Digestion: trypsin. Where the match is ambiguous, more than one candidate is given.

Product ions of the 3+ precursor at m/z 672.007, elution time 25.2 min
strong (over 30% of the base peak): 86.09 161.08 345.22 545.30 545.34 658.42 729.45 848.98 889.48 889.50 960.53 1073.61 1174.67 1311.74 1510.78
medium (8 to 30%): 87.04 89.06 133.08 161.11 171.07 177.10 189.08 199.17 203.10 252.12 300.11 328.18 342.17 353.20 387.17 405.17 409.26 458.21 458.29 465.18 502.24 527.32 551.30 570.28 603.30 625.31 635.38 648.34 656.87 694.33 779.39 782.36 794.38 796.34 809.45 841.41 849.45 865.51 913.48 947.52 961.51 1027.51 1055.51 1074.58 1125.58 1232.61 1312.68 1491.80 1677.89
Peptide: STESVAQHTLAC[Carbamidomethyl]ALSLLGR
P(correct): 99%
PTMs: carbamidomethylation on C12 | Molecular formula: C84H144N26O29S | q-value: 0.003 | Measured neutral mass: 2012.999 Da | Termini: one end was not made by the enzyme | Order not shown by the fragments: S1-T2, E3-S4, V5-Q7, C12-A13, S15-L16, L17-R19
Matched peaks:
| m/z | ion |
|---|---|
| 960.53 | y9+ |
| 658.42 | y6+ |
| 889.50 | y8+ |
| 545.34 | y5+ |
| 86.09 | immonium L/I |
| 1174.67 | y11+ |
| 345.22 | y3+ |
| 1311.74 | y12+ |
| 1073.61 | y10+ |
| 913.48 | y17++ |
| 405.17 | b4+ |